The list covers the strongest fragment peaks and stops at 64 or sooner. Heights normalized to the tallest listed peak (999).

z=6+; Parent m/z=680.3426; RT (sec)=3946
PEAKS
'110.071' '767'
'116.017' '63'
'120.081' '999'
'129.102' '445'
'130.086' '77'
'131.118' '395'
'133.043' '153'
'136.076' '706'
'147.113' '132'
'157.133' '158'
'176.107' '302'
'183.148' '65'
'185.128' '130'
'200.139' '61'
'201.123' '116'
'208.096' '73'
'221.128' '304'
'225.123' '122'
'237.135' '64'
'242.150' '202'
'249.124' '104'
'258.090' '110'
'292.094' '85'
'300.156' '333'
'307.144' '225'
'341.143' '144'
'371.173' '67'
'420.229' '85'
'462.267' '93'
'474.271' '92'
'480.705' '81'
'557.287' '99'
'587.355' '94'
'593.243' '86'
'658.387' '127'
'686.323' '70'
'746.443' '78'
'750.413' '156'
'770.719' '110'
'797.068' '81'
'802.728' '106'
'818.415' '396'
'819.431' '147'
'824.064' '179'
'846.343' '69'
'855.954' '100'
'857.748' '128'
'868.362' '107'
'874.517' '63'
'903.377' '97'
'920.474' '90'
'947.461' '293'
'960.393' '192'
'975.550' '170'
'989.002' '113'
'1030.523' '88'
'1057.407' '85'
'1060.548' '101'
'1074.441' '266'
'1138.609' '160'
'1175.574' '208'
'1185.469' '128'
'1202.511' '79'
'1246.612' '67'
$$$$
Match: LQGSM[+15.9949]LKPSSLVVVHPLAKPGADPC[+57.0215]LYQNGGC[+57.0215]EHIC[+57.0215]K
How sure: 0.90
Modified residues: oxidation on M5, carbamidomethylation on C25, carbamidomethylation on C32 and carbamidomethylation on C36 | Calculated mass: 4076.0104 Da | Matched intensity: 41% | Cleavages seen: 12 of 36 | Protein: Pro-epidermal growth factor (EGF, P01133) | Location: 721-757 | Precursor neutral mass: 4076.012 Da
Peak labels:
* 110.071 = imm H
* 129.102 = y1-H2O
* 130.086 = y1-NH3
* 133.043 = imm C(cam)
* 136.076 = imm Y
* 147.113 = y1
* 225.123 = b2-NH3
* 242.150 = b2
* 292.094 = GSM[+15.9949] internal
* 307.144 = y2
* 341.143 = PGAD internal
* 371.173 = PC[+57.0215]L internal
* 420.229 = y3
* 480.705 = y8^2
* 557.287 = y4
* 593.243 = y10-NH3^2
* 686.323 = y5
* 846.343 = y6
* 868.362 = y14^2
* 903.377 = y7
* 960.393 = y8
* 1057.407 = y9-NH3
* 1074.441 = y9
* 1185.469 = y10-NH3
* 1202.511 = y10
Probable second peptide in the scan: LADLEC[+57.0215]ALQQAK [z=2] - b2 185.128, b3 300.156, y6 658.387, y7 818.415, y8 947.461, y9 1060.548, y10 1175.574, y11 1246.612

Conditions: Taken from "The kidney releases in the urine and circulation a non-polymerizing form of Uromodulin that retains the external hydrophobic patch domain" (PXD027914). Sample from Homo sapiens. Recorded for this sample: material: urine; method: Orbitrap Exploris 480, FAIMS 3 compensation voltages, 180 min gradient. The digesting enzyme was trypsin. MS/MS fragmentation: HCD.